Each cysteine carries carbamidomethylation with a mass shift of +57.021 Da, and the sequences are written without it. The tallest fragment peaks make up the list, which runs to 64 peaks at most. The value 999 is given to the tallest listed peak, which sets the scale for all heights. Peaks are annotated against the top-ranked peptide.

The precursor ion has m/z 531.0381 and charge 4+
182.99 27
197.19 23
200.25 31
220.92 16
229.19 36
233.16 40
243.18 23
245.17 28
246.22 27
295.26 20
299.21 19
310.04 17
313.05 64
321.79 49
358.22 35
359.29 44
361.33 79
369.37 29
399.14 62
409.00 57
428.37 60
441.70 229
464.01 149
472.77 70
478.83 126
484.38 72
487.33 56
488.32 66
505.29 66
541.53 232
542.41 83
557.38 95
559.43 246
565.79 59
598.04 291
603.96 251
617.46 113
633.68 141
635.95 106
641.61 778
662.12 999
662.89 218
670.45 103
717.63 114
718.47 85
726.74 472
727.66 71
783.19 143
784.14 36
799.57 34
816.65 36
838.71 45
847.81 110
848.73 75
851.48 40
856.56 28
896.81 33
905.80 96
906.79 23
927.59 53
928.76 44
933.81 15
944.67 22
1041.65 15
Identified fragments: 359.29 = y3 +LAR; 488.32 = y4 +E; 617.46 = y5 +E; 816.65 = y7 +AK; 944.67 = y8 +Q; 541.53 = y9++ +H; 598.04 = y10++ +L; 633.68 = y11++ +A; 662.12 = y12++ +G; 441.70 = y12+++; 726.74 = y13++ +E; 783.19 = y14++ +L; 847.81 = y15++ +E; 603.96 = y16+++ +D; 641.61 = y17+++ +L; 200.25 = b2 +AK; 428.37 = b4 +LD; 557.38 = b5 +E; 670.45 = b6 +L; 856.56 = b8 +EG; 229.19 = y2-NH3; 717.63 = y13-H2O++
Best match: AKLDELEGALHQAKEELAR (confident)
Modified residues: none; Backbone bonds with an ion: 14 of 18; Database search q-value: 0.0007; Order taken from the database: A1-K2, A13-K14, L17-R19

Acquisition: Cleavage enzyme: trypsin. Mass spectrometer: LTQ Orbitrap Velos. Fragment tolerance: 0.5 m/z.